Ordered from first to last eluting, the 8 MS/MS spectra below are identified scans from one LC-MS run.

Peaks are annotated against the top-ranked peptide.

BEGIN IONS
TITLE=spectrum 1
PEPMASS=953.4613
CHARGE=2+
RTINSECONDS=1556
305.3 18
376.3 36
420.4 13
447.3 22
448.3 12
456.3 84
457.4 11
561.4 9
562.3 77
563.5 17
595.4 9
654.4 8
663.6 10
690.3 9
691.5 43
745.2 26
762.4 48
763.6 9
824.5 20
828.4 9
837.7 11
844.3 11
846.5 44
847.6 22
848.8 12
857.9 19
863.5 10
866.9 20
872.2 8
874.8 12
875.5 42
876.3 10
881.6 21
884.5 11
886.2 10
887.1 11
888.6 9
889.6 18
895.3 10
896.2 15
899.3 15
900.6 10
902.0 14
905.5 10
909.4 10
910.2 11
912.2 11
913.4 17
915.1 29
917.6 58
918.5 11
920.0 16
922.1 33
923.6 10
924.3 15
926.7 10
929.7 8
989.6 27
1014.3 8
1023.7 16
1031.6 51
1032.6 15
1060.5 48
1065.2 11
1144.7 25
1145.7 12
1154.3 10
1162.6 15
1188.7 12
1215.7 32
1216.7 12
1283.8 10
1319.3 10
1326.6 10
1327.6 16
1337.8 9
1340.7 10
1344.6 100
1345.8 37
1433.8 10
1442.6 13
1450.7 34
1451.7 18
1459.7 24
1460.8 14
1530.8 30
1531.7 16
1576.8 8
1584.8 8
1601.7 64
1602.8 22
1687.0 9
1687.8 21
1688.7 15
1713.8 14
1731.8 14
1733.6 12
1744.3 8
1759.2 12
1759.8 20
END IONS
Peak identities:
y4	456.3
y8	846.5
y9 +A	917.6
y10 +N	1031.6
y12 +AL	1215.7
y13 +E	1344.6
y14 +D	1459.7
y15 +A	1530.8
b1 +(+304.21)-A	376.3
b2 +A	447.3
b3 +D	562.3
b4 +E	691.5
b5 +A	762.4
b6 +L	875.5
b7 +N	989.6
b8 +A	1060.5
b12	1450.7
b15 +GSH	1731.8
y8-H2O	828.4
y14-NH3	1442.6
b12-NH3	1433.8
b14-H2O	1576.8
b15-H2O	1713.8
y11 or b9-NH3	1144.7
y4 M+1	457.4
b3 M+1	563.5
b5 M+1	763.6
b6 M+1	876.3
y9 M+1	918.5
y10 M+1	1032.6
y12 M+1	1216.7
y13 M+1	1345.8
b12 M+1	1451.7
y14 M+1	1460.8
y15 M+1	1531.7
Top hit: (+304.21)-AADEALNATSSN(+0.98)GSHR 98%
Intensity explained: 53%; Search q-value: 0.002; Residues whose order the peaks leave open: T9-N12, G13-H15

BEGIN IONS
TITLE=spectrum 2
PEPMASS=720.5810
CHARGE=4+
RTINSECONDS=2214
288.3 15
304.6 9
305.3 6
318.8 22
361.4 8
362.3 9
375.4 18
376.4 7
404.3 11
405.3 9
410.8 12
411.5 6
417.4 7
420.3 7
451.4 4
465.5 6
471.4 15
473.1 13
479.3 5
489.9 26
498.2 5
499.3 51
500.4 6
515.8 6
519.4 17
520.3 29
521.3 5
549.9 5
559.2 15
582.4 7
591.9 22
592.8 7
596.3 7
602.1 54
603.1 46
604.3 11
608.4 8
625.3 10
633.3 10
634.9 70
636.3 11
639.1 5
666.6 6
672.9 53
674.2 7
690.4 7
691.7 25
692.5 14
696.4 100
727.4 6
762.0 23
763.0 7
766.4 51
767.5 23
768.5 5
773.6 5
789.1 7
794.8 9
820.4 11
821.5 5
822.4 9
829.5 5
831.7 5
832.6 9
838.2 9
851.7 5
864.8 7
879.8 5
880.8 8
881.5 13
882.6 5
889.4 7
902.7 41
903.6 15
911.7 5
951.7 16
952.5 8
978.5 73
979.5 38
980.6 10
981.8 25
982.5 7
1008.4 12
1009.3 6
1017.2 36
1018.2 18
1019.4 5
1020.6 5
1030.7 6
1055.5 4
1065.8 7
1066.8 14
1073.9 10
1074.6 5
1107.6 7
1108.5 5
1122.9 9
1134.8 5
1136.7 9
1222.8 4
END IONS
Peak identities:
y2 +LR	288.3
y3 +E	417.4
y6 +YGE	766.4
y7 +D	881.5
y8 +P	978.5
y8²⁺	489.9
y9 +E	1107.6
y16²⁺	1030.7
b1 +(+304.21)-G	362.3
b2 +H	499.3
b3 +H	636.3
b3²⁺	318.8
b4²⁺ +L	375.4
b5 +A	820.4
b5²⁺	410.8
b6²⁺ +H	479.3
b11²⁺	822.4
b13²⁺ +EE	951.7
b13³⁺	634.9
y17-H3PO4²⁺	1017.2
b11-H3PO4²⁺	773.6
b12-H3PO4²⁺	838.2
b13-H3PO4³⁺	602.1
b15-H3PO4³⁺	672.9
a2	471.4
a3	608.4
b13-H3PO4²⁺ or b20³⁺	902.7
p-H3PO4⁴⁺	696.4
b2 M+1	500.4
y6 M+1	767.5
b5 M+1	821.5
y7 M+1	882.6
y8 M+1	979.5
y9 M+1	1108.5
Top hit: (+304.21)-GHHLAHYRAS(+79.97)EEEPDYGEELR 90%
Intensity explained: 57%; Residues whose order the peaks leave open: Y7-E11, Y16-E18, L20-R21

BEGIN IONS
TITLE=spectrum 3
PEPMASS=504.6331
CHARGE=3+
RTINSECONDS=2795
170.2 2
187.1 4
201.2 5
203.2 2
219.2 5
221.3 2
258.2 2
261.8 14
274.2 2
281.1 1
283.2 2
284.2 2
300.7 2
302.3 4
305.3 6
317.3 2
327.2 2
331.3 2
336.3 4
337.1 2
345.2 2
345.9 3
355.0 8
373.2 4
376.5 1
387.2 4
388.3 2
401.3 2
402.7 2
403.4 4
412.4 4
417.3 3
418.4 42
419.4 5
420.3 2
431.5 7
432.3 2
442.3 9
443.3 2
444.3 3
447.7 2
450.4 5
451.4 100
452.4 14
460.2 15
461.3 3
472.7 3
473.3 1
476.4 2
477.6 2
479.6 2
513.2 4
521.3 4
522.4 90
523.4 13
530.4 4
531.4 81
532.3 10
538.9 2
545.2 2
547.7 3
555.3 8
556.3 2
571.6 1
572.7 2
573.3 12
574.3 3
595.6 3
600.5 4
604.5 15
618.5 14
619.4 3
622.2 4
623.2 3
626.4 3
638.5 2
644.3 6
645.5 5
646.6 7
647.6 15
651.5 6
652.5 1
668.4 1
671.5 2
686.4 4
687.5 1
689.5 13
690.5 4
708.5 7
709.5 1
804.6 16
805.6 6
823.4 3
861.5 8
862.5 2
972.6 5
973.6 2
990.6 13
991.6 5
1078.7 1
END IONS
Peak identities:
y1 +K(+304.21)	451.4
y2 +A	522.4
y2²⁺	261.8
y3 +E	651.5
y4 +G	708.5
y5 +N(+0.98)	823.4
y5²⁺	412.4
b1 +(+304.21)-I	418.4
b3 +LS	618.5
b4 +A	689.5
b5 +N(+0.98)	804.6
b6 +G	861.5
b7 +E	990.6
b4-H2O	671.5
b7-H2O	972.6
b2 or b8²⁺	531.4
b1 M+1	419.4
y1 M+1	452.4
y2 M+1	523.4
b3 M+1	619.4
y3 M+1	652.5
b4 M+1	690.5
y4 M+1	709.5
b5 M+1	805.6
b6 M+1	862.5
b7-H2O M+1	973.6
b7 M+1	991.6
Top hit: (+304.21)-ILSAN(+0.98)GEAK(+304.21) 99%
Intensity explained: 63%; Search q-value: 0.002; Residues whose order the peaks leave open: L2-S3

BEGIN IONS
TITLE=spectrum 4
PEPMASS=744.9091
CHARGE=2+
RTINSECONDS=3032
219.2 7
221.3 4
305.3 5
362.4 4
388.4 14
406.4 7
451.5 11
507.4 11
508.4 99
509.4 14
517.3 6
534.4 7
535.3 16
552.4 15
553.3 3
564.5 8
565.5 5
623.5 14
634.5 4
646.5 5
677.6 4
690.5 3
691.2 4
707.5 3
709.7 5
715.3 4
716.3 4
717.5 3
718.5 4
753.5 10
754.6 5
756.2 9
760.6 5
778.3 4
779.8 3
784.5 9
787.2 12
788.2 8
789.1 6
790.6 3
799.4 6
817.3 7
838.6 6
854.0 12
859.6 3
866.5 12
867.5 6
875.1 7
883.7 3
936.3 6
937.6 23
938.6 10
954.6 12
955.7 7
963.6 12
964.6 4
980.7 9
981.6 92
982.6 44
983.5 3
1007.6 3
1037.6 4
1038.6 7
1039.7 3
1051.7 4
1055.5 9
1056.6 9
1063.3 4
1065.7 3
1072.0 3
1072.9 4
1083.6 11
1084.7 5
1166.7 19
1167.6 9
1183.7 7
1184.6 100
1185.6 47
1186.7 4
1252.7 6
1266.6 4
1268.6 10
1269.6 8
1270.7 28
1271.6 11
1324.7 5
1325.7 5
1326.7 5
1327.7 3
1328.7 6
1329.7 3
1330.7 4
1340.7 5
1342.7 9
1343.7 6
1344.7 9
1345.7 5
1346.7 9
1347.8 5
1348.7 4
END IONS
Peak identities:
y1 +K(+304.21)	451.5
y2 +G	508.4
y3 +D	623.5
y5 +W(+31.99)L	954.6
y6 +E	1083.6
b1 +(+304.21)-T	406.4
b2 +E	535.3
b3 +W(+31.99)	753.5
b4 +L	866.5
b5 +D	981.6
b6 +G	1038.6
y4-H2O	718.5
y5-NH3	937.6
y6-H2O	1065.7
b2-H2O	517.3
b5-H2O	963.6
a2	507.4
a4	838.6
y2 M+1	509.4
b3 M+1	754.6
b4 M+1	867.5
y5-NH3 M+1	938.6
y5 M+1	955.7
b5-H2O M+1	964.6
b5 M+1	982.6
b6 M+1	1039.7
y6 M+1	1084.7
Top hit: (+304.21)-TEW(+31.99)LDGK(+304.21) 90%
Intensity explained: 43%; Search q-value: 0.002; Residues whose order the peaks leave open: none

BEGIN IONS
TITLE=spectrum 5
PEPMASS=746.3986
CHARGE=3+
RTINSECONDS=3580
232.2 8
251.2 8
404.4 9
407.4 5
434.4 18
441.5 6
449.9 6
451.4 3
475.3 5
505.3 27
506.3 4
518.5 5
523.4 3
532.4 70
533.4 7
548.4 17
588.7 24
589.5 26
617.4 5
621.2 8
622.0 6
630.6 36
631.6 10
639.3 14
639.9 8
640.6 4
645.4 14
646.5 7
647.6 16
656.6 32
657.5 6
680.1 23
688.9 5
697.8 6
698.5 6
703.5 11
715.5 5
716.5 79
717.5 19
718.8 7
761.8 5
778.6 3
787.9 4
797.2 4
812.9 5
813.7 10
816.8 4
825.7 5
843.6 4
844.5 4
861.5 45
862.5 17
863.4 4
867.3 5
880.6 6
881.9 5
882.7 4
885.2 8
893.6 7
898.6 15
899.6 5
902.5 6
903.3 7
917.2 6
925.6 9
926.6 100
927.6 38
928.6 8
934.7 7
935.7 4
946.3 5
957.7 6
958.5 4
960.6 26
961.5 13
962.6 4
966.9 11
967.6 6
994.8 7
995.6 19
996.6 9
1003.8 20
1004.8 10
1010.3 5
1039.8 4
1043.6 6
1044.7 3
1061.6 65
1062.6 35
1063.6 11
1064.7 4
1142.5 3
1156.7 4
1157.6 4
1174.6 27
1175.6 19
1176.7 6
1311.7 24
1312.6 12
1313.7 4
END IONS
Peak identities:
y2 +GR	232.2
y4 +QN(+0.98)	475.3
y6 +GL	645.4
y8 +DT	861.5
y9 +V	960.6
y10 +T	1061.6
y11 +L	1174.6
y12 +H	1311.7
y12²⁺	656.6
b1 +(+304.21)-E	434.4
b2 +A	505.3
b4 +PN	716.5
b6 +PI	926.6
b7²⁺ +H	532.4
b9²⁺ +LT	639.3
b16²⁺	1003.8
y10-H2O	1043.6
y11-H2O	1156.7
y12-H2O²⁺	647.6
b4-H2O	698.5
b9-H2O²⁺	630.6
b10-H2O²⁺	680.1
a6	898.6
b2 M+1	506.3
y6 M+1	646.5
b4 M+1	717.5
y8 M+1	862.5
b6 M+1	927.6
y9 M+1	961.5
y10-H2O M+1	1044.7
y10 M+1	1062.6
y11 M+1	1175.6
y12 M+1	1312.6
Top hit: (+304.21)-EAPNPIHLTVDTGLQN(+0.98)GR 95%
Intensity explained: 65%; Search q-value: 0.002; Residues whose order the peaks leave open: P3-N4, P5-I6, D11-T12, G13-L14, Q15-N16, G17-R18

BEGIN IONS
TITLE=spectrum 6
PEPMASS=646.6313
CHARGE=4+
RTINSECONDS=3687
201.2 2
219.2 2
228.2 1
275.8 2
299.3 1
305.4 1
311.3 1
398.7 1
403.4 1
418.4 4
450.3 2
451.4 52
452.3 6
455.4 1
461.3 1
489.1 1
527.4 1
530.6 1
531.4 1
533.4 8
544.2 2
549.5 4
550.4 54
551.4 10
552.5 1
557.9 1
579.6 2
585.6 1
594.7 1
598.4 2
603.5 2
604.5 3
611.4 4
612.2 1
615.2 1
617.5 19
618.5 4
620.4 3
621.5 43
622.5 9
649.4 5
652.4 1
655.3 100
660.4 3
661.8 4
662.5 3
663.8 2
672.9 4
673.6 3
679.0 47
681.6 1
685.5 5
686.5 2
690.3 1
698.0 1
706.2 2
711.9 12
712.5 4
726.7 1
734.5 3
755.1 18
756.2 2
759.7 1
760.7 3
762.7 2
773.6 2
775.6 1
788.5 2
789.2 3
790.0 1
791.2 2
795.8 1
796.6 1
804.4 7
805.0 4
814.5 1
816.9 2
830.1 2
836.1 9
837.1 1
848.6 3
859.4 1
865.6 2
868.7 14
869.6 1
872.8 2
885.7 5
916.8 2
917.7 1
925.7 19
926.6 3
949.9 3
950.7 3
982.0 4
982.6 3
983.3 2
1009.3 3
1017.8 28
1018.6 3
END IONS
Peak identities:
y1 +K(+304.21)	451.4
y2 +V	550.4
y3 +A	621.5
y4 +L	734.5
y5 +N	848.6
b1 +(+304.21)-L	418.4
b3 +LE	660.4
b8²⁺	755.1
b10²⁺ +VQ	868.7
b11²⁺ +N	925.7
b13²⁺ +LA	1017.8
y2-NH3	533.4
y1 M+1	452.3
y2 M+1	551.4
y3 M+1	622.5
Top hit: (+304.21)-LLEDK(+304.21)N(+0.98)GEVQNLAVK(+304.21) 98%
Intensity explained: 43%; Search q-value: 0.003; Residues whose order the peaks leave open: L2-E3, D4-E8, V9-Q10

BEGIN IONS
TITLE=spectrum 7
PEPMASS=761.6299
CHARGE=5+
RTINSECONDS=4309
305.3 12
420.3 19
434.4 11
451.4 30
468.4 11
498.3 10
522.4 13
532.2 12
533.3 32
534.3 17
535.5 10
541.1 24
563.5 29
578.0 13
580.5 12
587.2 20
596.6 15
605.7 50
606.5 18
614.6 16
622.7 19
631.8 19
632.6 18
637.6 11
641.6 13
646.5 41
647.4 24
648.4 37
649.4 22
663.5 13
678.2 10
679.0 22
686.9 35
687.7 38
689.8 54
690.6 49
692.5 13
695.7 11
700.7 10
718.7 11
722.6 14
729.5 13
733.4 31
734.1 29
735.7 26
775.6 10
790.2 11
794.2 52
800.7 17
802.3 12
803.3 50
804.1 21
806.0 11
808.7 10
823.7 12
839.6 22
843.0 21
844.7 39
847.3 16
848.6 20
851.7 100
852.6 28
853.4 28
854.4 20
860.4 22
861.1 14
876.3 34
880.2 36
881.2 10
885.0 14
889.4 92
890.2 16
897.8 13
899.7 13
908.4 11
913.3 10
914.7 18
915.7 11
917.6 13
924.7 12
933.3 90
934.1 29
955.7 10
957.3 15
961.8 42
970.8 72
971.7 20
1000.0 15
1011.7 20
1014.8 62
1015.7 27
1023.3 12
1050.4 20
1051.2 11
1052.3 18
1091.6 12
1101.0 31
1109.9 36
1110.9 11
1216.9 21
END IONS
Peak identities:
y1 +K(+304.21)	451.4
y3 +NT(-18.01)	648.4
y5²⁺ +EK(+304.21)	605.7
y9²⁺	851.7
y10²⁺ +Y	933.3
y11²⁺ +Y	1014.8
y12²⁺ +A	1050.4
b1 +(+304.21)-D	420.3
b2 +L	533.3
b3 +I	646.5
b7²⁺	689.8
b9²⁺ +LL	803.3
b11²⁺ +TA	889.4
b12²⁺ +Y	970.8
b13²⁺ +Y	1052.3
b14²⁺ +D	1109.9
b16²⁺ +VD	1216.9
b11-H2O²⁺	880.2
b12-H2O²⁺	961.8
Top hit: (+304.21)-DLIQGK(+304.21)DLLTAYYDVDYEK(+304.21)NT(-18.01)K(+304.21) 85%
Intensity explained: 38%; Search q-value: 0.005; Residues whose order the peaks leave open: Q4-D7, V15-D16, E18-K19, N20-T21

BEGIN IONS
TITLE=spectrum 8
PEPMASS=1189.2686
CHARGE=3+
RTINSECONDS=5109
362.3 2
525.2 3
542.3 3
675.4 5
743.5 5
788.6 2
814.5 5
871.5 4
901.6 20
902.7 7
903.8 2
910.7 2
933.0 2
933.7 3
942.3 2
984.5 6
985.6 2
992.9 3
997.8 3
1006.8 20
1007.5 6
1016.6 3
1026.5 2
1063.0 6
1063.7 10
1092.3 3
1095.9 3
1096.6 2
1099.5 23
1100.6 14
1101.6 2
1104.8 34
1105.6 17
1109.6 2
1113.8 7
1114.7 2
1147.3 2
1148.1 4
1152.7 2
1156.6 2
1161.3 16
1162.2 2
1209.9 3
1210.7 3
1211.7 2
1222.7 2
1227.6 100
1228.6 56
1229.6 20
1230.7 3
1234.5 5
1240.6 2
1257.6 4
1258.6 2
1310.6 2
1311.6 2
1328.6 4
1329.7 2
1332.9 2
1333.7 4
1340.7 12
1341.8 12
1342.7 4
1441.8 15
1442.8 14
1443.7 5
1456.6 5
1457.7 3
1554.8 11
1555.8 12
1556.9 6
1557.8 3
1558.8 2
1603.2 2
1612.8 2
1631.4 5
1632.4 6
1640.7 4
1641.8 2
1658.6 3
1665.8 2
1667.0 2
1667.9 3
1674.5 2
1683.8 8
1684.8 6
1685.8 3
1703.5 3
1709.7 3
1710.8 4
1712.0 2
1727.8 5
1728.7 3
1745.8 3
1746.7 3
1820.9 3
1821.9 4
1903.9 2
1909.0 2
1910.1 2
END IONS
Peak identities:
y6	675.4
y8 +LI	901.6
y9 +D	1016.6
y11 +PN	1227.6
y12 +I	1340.7
y13 +T	1441.8
y14 +L	1554.8
y16 +HE	1820.9
b2 +(+304.21)-GY	525.2
b3 +W(+31.99)	743.5
b5 +AG	871.5
b6 +L	984.5
b7 +D	1099.5
b9 +AS	1257.6
b10 +A	1328.6
b11 +Q	1456.6
b14 +TTS	1745.8
b16²⁺ +HE	1006.8
b28²⁺	1667.9
y15-H2O	1665.8
b10-H2O	1310.6
b13-H2O	1640.7
b14-H2O	1727.8
b18-H2O²⁺	1104.8
b19-H2O²⁺	1161.3
y8 M+1	902.7
b6 M+1	985.6
b7 M+1	1100.6
y11 M+1	1228.6
b9 M+1	1258.6
b10-H2O M+1	1311.6
b10 M+1	1329.7
y12 M+1	1341.8
y13 M+1	1442.8
b11 M+1	1457.7
y14 M+1	1555.8
y15-H2O M+1	1667.0
b14 M+1	1746.7
y16 M+1	1821.9
Top hit: (+304.21)-GYW(+31.99)AGLDASAQTTSHELTIPNDLIGC(+57.02)IIGR 90%
Intensity explained: 66%; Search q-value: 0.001; Residues whose order the peaks leave open: G1-Y2, A4-G5, A8-S9, T12-S14, H15-E16, P20-N21, G25-I28, G29-R30

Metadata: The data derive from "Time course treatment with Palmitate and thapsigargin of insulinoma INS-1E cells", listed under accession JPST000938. The biological source of the sample is Rattus rattus. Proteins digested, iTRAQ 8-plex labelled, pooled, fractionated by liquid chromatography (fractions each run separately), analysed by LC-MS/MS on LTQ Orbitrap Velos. Digestion was done with trypsin. These are CID spectra acquired on LTQ Orbitrap Velos. Fragment tolerance: 0.5 m/z.